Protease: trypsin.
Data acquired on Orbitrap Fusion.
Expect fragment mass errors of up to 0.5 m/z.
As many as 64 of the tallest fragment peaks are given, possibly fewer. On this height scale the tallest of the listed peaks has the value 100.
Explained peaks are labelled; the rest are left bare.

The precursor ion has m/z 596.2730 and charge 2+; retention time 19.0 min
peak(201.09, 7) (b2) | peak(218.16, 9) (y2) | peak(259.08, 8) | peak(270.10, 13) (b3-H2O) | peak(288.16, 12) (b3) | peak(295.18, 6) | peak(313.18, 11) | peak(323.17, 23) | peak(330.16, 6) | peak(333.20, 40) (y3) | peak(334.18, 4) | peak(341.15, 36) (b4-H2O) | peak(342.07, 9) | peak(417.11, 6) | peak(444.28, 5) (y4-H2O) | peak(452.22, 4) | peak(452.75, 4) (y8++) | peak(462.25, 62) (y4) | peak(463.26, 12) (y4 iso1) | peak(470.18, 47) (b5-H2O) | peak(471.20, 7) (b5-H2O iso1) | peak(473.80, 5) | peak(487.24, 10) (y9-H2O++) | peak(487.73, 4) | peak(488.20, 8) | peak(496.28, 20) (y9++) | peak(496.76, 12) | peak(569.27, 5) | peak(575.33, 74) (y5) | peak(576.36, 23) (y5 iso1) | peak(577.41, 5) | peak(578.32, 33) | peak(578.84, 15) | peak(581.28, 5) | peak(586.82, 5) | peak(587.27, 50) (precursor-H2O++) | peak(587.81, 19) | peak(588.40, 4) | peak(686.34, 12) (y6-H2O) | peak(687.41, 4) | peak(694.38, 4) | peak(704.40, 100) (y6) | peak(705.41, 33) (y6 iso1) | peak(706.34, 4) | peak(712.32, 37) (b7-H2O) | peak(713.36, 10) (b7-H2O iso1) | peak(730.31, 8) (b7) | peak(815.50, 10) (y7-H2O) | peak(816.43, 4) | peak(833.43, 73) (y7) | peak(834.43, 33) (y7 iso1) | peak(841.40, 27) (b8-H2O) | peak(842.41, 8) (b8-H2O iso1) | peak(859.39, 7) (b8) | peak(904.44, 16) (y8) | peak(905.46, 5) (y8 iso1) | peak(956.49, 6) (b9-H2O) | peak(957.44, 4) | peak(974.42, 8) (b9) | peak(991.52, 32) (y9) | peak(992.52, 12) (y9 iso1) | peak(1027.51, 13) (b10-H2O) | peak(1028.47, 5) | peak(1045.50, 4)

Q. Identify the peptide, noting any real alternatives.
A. EASAEELEDAK (0.99)